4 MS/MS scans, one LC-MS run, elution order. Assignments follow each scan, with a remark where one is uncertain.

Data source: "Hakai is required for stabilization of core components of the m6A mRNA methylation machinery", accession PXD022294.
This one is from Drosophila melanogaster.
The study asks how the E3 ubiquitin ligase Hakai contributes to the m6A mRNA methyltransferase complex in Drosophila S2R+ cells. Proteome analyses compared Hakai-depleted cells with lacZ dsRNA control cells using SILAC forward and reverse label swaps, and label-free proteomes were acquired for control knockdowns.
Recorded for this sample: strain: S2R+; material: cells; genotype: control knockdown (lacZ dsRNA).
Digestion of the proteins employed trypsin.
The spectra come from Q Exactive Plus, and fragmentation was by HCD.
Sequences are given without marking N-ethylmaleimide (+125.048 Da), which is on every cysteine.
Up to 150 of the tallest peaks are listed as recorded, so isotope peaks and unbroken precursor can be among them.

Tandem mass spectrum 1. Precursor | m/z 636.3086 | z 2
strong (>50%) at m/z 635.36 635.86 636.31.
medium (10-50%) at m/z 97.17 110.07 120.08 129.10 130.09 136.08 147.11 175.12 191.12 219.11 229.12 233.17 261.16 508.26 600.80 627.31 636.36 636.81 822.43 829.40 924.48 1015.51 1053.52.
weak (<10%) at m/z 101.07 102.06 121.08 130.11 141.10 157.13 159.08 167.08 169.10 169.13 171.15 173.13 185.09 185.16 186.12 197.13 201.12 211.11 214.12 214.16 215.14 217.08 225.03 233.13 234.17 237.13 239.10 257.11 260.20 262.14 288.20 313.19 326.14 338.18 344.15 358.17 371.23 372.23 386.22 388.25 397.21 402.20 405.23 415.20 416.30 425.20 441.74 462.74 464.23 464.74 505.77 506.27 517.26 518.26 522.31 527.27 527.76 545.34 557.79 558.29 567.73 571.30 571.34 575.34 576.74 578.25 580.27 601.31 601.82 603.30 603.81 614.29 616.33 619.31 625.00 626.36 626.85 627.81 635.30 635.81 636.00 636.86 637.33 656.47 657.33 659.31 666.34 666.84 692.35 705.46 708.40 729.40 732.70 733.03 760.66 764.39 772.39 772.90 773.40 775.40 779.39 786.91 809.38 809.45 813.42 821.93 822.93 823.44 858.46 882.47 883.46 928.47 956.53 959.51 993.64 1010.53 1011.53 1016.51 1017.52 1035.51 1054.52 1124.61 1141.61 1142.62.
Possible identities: {"[Acetyl]-DVSVHIDTTDK": 0.80, "other": 0.20}
Peak identities: H immonium = 110.07 | y1-18 = 129.10 | y1-17 = 130.09 | y1-18 isotope = 130.11 | y1 = 147.11 | a2 = 229.12 | b2-18 = 239.10 | b2 = 257.11 | y2 = 262.14 | b3-18 = 326.14 | b3 = 344.15 | y7^2 = 415.20 | b4-18 = 425.20 | y4 = 464.23 | y8^2 = 464.74 | y9^2 = 508.26 | y10^2 = 557.79 | y10^2 isotope = 558.29 | b5 = 580.27 | prec-18^2 = 627.31 | prec-18^2 isotope = 627.81 | prec^2 = 636.31 | prec^2 isotope = 636.81 | y6 = 692.35 | y7 = 829.40 | y8 = 928.47 | y9 = 1015.51 | y9 isotope = 1016.51 | y9 2nd isotope = 1017.52

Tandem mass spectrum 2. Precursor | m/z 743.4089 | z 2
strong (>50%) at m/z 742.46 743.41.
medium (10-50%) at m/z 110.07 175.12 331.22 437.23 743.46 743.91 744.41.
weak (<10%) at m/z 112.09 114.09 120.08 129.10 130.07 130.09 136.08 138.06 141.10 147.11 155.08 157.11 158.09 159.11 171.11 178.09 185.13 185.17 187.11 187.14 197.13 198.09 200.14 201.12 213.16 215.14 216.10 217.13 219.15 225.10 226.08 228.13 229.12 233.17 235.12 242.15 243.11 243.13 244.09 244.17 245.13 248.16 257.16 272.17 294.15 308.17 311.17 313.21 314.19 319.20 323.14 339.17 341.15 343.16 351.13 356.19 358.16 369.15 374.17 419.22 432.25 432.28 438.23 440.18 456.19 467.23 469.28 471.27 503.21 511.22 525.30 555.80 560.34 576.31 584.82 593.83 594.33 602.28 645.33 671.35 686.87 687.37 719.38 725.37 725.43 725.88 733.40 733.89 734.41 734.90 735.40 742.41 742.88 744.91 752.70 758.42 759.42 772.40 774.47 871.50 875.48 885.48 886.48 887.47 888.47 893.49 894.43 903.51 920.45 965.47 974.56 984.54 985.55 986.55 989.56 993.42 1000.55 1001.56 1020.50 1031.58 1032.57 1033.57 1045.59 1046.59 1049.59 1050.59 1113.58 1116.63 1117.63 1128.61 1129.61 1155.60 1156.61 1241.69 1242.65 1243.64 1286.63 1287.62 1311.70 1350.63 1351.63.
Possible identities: {"QNLQICVQIATK via the M+2 peak": 0.90}
Formula: C64H110N18O20S
Explained intensity: 12%
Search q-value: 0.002
Order not fixed by the main ion series: Q1-N2, C6-V7
Peak identities: y1-18 = 129.10 | y1-17 = 130.09 | y1 = 147.11 | b2-18 = 225.10 | b2-17 = 226.08 | b2 = 243.11 | y2 = 248.16 | y3 = 319.20 | b3-17 = 339.17 | b3 = 356.19 | y4 = 432.28 | b4-17 = 467.23 | y9-18^2 = 555.80 | y5 = 560.34 | prec-18^2 = 733.40 | prec-17^2 = 733.89 | y7 = 887.47 | y7 isotope = 888.47 | y8 = 1000.55 | y8 isotope = 1001.56 | y9 = 1128.61 | y9 isotope = 1129.61 | y10 = 1241.69

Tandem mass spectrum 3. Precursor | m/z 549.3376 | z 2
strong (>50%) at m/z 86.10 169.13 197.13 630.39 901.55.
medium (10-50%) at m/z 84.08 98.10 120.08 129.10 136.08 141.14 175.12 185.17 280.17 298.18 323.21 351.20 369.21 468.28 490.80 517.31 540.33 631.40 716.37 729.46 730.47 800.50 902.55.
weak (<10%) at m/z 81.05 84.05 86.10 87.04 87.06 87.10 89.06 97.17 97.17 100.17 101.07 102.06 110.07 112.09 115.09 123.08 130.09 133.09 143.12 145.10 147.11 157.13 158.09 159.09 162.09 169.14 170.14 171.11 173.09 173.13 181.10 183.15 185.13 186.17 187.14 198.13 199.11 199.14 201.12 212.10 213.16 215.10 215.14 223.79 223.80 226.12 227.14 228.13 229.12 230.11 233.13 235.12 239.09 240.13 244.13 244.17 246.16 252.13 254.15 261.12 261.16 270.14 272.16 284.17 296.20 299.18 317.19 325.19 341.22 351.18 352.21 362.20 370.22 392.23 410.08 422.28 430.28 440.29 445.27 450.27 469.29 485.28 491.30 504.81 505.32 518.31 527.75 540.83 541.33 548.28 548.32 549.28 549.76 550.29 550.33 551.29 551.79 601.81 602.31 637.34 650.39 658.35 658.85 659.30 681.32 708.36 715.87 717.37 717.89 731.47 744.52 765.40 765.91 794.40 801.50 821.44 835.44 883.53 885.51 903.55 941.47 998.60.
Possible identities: {"[Delta:H(2)C(2)]-VATAVLSIAAR": 0.55, "other": 0.45}
Peak identities: L/I immonium = 86.10 | a1 = 98.10 | R-17 immonium = 112.09 | AV-28 internal = 143.12 | AT-28 internal = 145.10 | IA-28 internal = 157.13 | y1-17 = 158.09 | a2 = 169.13 | a2 isotope = 170.14 | AV internal = 171.11 | AT internal = 173.09 | LS-28 internal = 173.13 | y1 = 175.12 | IA internal = 185.13 | VL-28 internal = 185.17 | VL-28 internal isotope = 186.17 | b2 = 197.13 | b2 isotope = 198.13 | LS internal = 201.12 | VL internal = 213.16 | ATA-18 internal = 226.12 | ATA internal = 244.13 | y2 = 246.16 | TAV-18 internal = 254.15 | TAV internal = 272.16 | b3-18 = 280.17 | b3 = 298.18 | y3-18 = 299.18 | y3 = 317.19 | a4 = 341.22 | b4-18 = 351.20 | b4-18 isotope = 352.21 | b4 = 369.21 | b4 isotope = 370.22 | y4 = 430.28 | a5 = 440.29 | b5-18 = 450.27 | b5 = 468.28 | b5 isotope = 469.29 | y5 = 517.31 | y5 isotope = 518.31 | prec-18^2 = 540.33 | prec-18^2 isotope = 540.83 | prec-18^2 2nd isotope = 541.33 | y6 = 630.39 | y6 isotope = 631.40 | b7-18 = 650.39 | y7 = 729.46 | y7 isotope = 730.47 | y7 2nd isotope = 731.47 | y8 = 800.50 | y8 isotope = 801.50 | y9-18 = 883.53 | y9 = 901.55 | y9 isotope = 902.55 | y9 2nd isotope = 903.55

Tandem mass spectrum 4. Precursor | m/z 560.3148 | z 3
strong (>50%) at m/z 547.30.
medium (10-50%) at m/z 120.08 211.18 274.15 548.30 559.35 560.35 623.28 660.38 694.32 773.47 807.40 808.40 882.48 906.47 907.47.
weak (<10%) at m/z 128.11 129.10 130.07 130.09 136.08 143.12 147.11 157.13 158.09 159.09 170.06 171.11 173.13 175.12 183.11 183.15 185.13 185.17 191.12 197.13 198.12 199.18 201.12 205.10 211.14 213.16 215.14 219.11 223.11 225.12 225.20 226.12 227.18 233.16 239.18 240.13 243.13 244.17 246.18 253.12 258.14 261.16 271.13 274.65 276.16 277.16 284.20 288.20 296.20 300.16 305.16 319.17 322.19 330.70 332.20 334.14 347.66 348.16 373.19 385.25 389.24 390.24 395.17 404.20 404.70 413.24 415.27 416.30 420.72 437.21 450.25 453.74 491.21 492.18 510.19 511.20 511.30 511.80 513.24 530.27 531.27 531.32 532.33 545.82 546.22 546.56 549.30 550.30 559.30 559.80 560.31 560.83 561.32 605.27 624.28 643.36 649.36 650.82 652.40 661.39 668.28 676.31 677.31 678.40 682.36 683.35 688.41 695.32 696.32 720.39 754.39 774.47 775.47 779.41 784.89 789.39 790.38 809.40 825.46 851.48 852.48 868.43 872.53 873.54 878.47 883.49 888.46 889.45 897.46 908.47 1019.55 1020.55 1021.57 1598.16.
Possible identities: {"[Acetyl]-SQHDLAIVIIPQFR": 0.80, "other": 0.20}
Peak identities: F immonium = 120.08 | LA-28 internal = 157.13 | y1-17 = 158.09 | y1 = 175.12 | IP-28 internal = 183.15 | LA internal = 185.13 | IV-28 internal = 185.17 | PQ-28 internal = 198.12 | II-28 internal = 199.18 | IP internal = 211.14 | IV internal = 213.16 | PQ internal = 226.12 | II internal = 227.18 | y4^2 = 274.15 | y4^2 isotope = 274.65 | AIV internal = 284.20 | DLA internal = 300.16 | y2-17 = 305.16 | y2 = 322.19 | y5^2 = 330.70 | b6^2 = 347.66 | b6^2 isotope = 348.16 | PQF internal = 373.19 | b3 = 395.17 | b7^2 = 404.20 | b7^2 isotope = 404.70 | DLAI internal = 413.24 | HDLA internal = 437.21 | y3 = 450.25 | b8^2 = 453.74 | b4-18 = 492.18 | b4 = 510.19 | b4 isotope = 511.20 | y4-17 = 530.27 | y4-17 isotope = 531.27 | y4 = 547.30 | y4 isotope = 548.30 | y4 2nd isotope = 549.30 | prec^3 = 560.31 | b5-18 = 605.27 | b5 = 623.28 | b5 isotope = 624.28 | y5-17 = 643.36 | y5 = 660.38 | y5 isotope = 661.39 | b6-18 = 676.31 | b6-18 isotope = 677.31 | b6 = 694.32 | b6 isotope = 695.32 | b6 2nd isotope = 696.32 | y6 = 773.47 | y6 isotope = 774.47 | y6 2nd isotope = 775.47 | a7 = 779.41 | b7-18 = 789.39 | b7 = 807.40 | b7 isotope = 808.40 | b7 2nd isotope = 809.40 | y7 = 872.53 | y7 isotope = 873.54 | a8 = 878.47 | b8-18 = 888.46 | b8 = 906.47 | b8 isotope = 907.47 | b8 2nd isotope = 908.47 | b9 = 1019.55 | b9 isotope = 1020.55